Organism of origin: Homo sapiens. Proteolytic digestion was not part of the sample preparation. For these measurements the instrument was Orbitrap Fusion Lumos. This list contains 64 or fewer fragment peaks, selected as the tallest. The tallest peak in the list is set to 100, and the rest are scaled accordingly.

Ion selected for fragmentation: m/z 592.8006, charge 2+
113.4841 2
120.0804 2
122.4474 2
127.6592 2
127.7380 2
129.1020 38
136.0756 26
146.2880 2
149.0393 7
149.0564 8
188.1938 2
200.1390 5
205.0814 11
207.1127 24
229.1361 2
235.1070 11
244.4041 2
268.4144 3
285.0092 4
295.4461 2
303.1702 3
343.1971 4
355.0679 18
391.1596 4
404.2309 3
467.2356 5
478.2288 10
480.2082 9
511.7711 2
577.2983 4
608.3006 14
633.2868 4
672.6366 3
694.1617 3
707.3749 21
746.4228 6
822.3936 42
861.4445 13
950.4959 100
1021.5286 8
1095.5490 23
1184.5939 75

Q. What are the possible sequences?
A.
1. YAKDVKFGADA (0.99)

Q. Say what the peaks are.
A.
ion	m/z
F immonium	120.0804
Y immonium	136.0756
internal AK	200.1390
y2+	205.0814
a2+	207.1127
b2+	235.1070
internal KDV	343.1971
internal FGAD	391.1596
internal KFGA	404.2309
y9-NH3++	467.2356
b4+	478.2288
y5+	480.2082
b5+	577.2983
y6+	608.3006
y7+	707.3749
y8+	822.3936
y9+	950.4959
y10+	1021.5286
b10+	1095.5490
p+	1184.5939

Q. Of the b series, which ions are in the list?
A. b2, b4, b5 and b10.

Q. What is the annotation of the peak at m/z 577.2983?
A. m/z 577.2983 is labelled b5+, which refers to the first 5 residues (YAKDV), charge 1+.

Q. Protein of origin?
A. 60 kDa heat shock protein, mitochondrial (HSPD1, P10809), residues 26 to 36.

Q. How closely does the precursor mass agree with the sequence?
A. The error is -0.6 ppm, given a calculated m/z of 592.8009.